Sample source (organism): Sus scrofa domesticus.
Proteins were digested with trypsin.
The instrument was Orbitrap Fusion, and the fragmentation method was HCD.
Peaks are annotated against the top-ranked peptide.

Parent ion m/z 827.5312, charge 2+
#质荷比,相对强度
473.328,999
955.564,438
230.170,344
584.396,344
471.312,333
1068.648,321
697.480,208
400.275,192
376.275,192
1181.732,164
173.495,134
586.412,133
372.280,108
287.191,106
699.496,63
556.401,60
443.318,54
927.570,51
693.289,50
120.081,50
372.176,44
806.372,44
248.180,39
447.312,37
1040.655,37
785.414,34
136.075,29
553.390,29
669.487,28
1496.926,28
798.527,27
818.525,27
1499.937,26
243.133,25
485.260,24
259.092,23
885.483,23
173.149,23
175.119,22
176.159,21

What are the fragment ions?
230.170,intact tag
243.133,internal LE
259.092,internal EE
287.191,b1
372.176,internal LEE
372.280,a2
376.275,y1
400.275,b2
443.318,a3
471.312,b3
473.328,y2
485.260,internal LLEE
556.401,a4
584.396,b4
586.412,y3
669.487,a5
697.480,b5
699.496,y4
818.525,precursor-H2O²⁺
927.570,a7
955.564,b7
1040.655,a8
1068.648,b8
1181.732,b9

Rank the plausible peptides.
{"(tmt)-GLALLEELLPK(tmt)": "near certain"}

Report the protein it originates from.
Mitochondrial fission 1 protein (FIS1, A0A8D0TVU7), residues 92 to 102; it is shared, with other genes numbering 1.

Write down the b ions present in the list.
b1, b2, b3, b4, b5, b7, b8 and b9.

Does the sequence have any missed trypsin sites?
There are none.

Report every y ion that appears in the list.
y1, y2, y3 and y4.